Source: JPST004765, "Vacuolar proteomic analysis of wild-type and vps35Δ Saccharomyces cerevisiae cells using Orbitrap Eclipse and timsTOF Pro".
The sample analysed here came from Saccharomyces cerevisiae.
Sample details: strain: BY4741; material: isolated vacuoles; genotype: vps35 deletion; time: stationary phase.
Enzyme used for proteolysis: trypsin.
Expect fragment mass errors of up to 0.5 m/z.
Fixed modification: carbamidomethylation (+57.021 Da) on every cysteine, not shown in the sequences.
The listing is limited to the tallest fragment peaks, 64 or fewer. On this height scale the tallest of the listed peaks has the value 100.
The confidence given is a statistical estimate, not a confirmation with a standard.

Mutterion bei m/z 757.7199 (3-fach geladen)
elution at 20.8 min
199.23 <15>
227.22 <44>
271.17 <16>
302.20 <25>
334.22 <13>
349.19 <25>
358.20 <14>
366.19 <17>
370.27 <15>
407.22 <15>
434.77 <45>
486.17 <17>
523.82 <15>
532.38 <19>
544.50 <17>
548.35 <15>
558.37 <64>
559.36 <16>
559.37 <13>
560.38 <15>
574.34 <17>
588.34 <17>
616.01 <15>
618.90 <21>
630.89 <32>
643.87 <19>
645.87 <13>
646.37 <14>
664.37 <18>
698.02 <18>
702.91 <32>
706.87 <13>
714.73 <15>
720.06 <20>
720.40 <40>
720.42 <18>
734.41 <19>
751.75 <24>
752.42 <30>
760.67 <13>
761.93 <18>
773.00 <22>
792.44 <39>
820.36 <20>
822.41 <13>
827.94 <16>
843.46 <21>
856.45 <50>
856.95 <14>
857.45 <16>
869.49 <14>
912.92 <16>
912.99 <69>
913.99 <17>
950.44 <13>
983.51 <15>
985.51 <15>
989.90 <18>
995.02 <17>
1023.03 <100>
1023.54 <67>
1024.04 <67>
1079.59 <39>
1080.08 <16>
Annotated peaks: 558.37: y6+ | 434.77: y8++ | 983.51: y9+ | 734.41: y13++ | 856.45: y15++ | 912.99: y16++ | 1023.03: y18++ | 1079.59: y19++ | 720.40: y19+++ | 227.22: b2+ | 588.34: b10++ | 199.23: a2+ | 751.75: prec-H2O+++ | 559.36: y6+ M+1
Leading candidate: LLGYLEDKDQLDFYSGGPLK (very high, 99%)
PTMs: none
Molecular formula: C105H159N23O33
From protein: Vacuolar protein 8 (VAC8, P39968)
Location: 31-50
Organism: Saccharomyces cerevisiae
Precursor neutral mass: 2270.138 Da
Termini: one end was not made by the enzyme
Order not fixed by the main ion series: G3-Y4, E6-D7, K8-Q10, F13-Y14, S15-K20